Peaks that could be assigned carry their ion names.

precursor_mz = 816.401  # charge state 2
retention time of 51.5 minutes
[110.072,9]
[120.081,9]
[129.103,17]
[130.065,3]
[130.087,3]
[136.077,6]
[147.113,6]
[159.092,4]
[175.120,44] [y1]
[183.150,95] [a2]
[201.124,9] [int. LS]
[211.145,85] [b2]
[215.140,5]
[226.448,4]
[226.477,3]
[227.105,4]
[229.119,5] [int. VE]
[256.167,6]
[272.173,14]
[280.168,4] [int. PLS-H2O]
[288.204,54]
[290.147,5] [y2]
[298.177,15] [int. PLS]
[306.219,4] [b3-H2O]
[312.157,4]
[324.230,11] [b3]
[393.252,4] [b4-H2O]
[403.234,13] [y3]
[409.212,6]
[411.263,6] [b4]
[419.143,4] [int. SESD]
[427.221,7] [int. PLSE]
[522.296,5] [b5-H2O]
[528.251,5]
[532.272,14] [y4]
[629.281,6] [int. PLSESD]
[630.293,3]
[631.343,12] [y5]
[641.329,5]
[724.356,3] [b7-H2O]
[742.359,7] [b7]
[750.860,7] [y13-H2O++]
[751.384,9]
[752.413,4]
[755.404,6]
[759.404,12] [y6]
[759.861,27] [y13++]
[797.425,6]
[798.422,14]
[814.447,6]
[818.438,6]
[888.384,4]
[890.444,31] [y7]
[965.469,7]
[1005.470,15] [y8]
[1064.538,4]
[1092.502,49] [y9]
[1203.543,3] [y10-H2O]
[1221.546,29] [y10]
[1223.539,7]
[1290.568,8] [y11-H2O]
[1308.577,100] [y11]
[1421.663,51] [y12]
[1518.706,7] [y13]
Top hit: LPLSESDMQVELDR
Assignment confidence: very high, 99%
Modifications: none; Molecular formula: C68H114N18O26S; Calculated mass: 1630.7872 Da; Share of listed intensity explained: 74%; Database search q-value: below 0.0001; Observed mass: 1630.787 Da; Order taken from the database: none

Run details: For digestion, trypsin was used. Method used for fragmentation: HCD.